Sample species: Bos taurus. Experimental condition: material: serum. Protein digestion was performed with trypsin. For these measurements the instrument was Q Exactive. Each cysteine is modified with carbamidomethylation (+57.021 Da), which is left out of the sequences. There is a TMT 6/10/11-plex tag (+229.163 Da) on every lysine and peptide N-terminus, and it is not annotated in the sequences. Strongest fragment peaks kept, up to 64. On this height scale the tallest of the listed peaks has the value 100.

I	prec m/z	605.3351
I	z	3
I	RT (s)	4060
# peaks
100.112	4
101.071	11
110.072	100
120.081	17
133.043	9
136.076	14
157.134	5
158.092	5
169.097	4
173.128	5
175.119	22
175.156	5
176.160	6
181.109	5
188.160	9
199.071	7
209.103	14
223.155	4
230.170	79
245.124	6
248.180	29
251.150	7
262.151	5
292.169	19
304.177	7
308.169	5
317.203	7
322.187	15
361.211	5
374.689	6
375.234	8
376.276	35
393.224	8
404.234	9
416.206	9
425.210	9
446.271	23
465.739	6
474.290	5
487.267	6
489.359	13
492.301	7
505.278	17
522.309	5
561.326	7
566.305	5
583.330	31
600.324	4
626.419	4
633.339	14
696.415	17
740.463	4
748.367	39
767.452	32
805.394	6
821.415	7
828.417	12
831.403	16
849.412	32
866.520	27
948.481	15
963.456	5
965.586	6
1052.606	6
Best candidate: SSTQDTVVALHALSR (high, 99%)
Molecular formula: C74[13C]4H133N22[15N]O26; Monoisotopic mass: 1812.9897 Da; Precursor mass error: -3.4 ppm; Matched intensity: 69%; Backbone bonds with an ion: 14 of 14; Species: Bos taurus; Neutral mass: 1812.983 Da; Order not shown by the fragments: none
Ions assigned: {"y(1)": 175.119, "y(2)": 262.151, "y(3)": 375.234, "y(4)": 446.271, "y(5)": 583.330, "y(5)++": 292.169, "y(6)": 696.415, "y(7)": 767.452, "y(8)": 866.520, "y(9)": 965.586, "b(1)": 317.203, "b(2)": 404.234, "b(3)": 505.278, "b(4)": 633.339, "b(5)": 748.367, "b(6)": 849.412, "b(7)": 948.481, "y(1)-NH3": 158.092, "y(2)-NH3": 245.124, "y(5)-NH3": 566.305, "y(9)-H2O++": 474.290, "b(3)-H2O": 487.267, "b(6)-H2O": 831.403, "a(6)": 821.415, "int HA-CO": 181.109, "int HA": 209.103, "int LH-CO": 223.155, "int LH": 251.150, "int ALH": 322.187, "int ALHA": 393.224, "immonium Q": 101.071, "immonium H": 110.072, "tag ion": 230.170}